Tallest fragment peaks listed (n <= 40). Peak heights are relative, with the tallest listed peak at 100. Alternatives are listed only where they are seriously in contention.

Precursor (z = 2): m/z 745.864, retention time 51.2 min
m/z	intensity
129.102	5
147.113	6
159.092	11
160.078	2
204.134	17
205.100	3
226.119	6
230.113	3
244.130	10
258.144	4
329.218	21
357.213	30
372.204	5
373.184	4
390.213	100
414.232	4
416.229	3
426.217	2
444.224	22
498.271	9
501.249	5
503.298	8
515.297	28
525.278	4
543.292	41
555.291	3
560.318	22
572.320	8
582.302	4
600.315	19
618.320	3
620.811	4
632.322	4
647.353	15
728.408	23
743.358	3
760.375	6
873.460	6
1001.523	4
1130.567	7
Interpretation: MTQEQLQNELEK
Confidence: very likely, 90%
Mods: none
Molecular formula: C61H103N17O24S
Calculated monoisotopic mass: 1489.7083 Da
Intensity explained: 12%
Backbone bonds with an ion: 6 of 11
Protein: ELKS/RAB6-interacting/CAST family member 1 (Erc1, A0A8I6GKZ4)
Neutral mass: 1489.713 Da
Residues whose order the peaks leave open: M1-Q3, N8-E11
Fragment matches:
- y1-H2O, 129.102
- y1, 147.113
- a2, 205.100
- y2-H2O, 258.144
- y4-NH3, 501.249
- y10-H2O²⁺, 620.811
- y5, 632.322
- y6-NH3, 743.358
- y6, 760.375
- y7, 873.460
- y8, 1001.523
- y9, 1130.567

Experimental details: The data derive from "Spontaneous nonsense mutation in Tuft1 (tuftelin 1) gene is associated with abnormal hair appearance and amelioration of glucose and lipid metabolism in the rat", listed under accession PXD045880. Organism of origin: Rattus norvegicus. Sample conditions: strain: BXH6 recombinant inbred; material: liver; genotype: wild type. The peptides result from digestion with trypsin. How were the spectra acquired? On Orbitrap Exploris 480, using HCD.